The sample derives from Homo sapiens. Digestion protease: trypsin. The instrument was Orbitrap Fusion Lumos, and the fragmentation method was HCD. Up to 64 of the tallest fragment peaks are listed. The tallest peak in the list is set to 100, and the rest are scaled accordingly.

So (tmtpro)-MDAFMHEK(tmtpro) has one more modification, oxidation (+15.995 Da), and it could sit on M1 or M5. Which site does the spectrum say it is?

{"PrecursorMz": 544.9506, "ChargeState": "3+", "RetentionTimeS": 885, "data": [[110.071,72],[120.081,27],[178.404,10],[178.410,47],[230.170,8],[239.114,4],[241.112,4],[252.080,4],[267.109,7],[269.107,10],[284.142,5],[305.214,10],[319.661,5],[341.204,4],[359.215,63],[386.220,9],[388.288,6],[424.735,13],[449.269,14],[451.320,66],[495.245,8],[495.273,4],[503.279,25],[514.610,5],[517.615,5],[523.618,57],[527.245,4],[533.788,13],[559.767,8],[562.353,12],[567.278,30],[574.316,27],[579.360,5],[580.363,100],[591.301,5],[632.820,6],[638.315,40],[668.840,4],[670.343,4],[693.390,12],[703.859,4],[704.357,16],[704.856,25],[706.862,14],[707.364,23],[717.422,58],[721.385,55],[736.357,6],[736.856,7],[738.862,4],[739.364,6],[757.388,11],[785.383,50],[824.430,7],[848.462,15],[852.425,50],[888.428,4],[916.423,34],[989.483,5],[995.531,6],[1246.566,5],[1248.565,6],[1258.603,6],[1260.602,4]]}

M1 is the modified position, so the peptide reads (tmtpro)-M(ox)DAFMHEK(tmtpro). Putting the modification on M1 matches b2 at 567.278, b3 at 638.315 and b4 at 785.383; putting it on M5 does not.

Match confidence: 99%
Assignments: 110.07 is Imm-H; 120.08 is Imm-F; 239.11 is internal HE-CO; 241.11 is internal MH-CO; 267.11 is internal HE; 269.11 is internal MH; 305.21 is cleaved tag; 359.22 is y3^2+; 424.74 is y4^2+; 451.32 is y1; 503.28 is b2-CH4SO; 523.62 is precursor-CH4SO^3+; 527.25 is b6^2+; 533.79 is y6^2+; 562.35 is y2-H2O; 567.28 is b2; 574.32 is b3-CH4SO; 580.36 is y2; 591.30 is y7^2+; 638.32 is b3; 717.42 is y3; 721.39 is b4-CH4SO; 757.39 is a4; 785.38 is b4; 848.46 is y4; 852.43 is b5-CH4SO; 888.43 is a5; 916.42 is b5; 989.48 is b6-CH4SO; 995.53 is y5